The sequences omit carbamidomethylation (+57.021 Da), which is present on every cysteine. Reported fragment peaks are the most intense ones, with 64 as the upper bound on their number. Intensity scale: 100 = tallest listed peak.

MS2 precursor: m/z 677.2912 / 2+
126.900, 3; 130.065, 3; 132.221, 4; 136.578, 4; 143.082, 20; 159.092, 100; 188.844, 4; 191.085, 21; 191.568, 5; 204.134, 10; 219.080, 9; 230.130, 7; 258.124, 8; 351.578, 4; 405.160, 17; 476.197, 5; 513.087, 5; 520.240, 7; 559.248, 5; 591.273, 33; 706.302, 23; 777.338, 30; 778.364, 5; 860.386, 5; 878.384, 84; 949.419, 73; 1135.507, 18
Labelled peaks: y2 at 204.13, y5 at 520.24, y6 at 591.27, y7 at 706.30, y8 at 777.34, y9 at 878.38, y10 at 949.42, y11 at 1135.51, b2 at 219.08, b3 at 405.16, b4 at 476.20, y9-H2O at 860.39, y11-H2O++ at 559.25, a2 at 191.09, WA-CO internal at 230.13, WA internal at 258.12, imm W at 159.09
Putative IDs:
1. SMWATADANSDGK (0.99)
Modifications: none | Molecular formula: C55H84N16O22S | Monoisotopic mass: 1352.5667 Da | Error: +0.9 ppm | Intensity explained: 89% | Bond coverage: 8 of 12 | Stretches of unproven order: S1-M2, N9-D11, G12-K13

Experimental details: Species in the dataset: Spodoptera frugiperda and Trichoplusia ni. Conditions of this sample: strain: High Five; material: cells; extract: tryptic peptides, high pH reversed-phase prefractionated; method: MaxQuant Andromeda peak list, HCD FTMS. The proteins underwent trypsin digestion. The peak lists were processed by MaxQuant, which moves fragments of known charge to their 1+ m/z.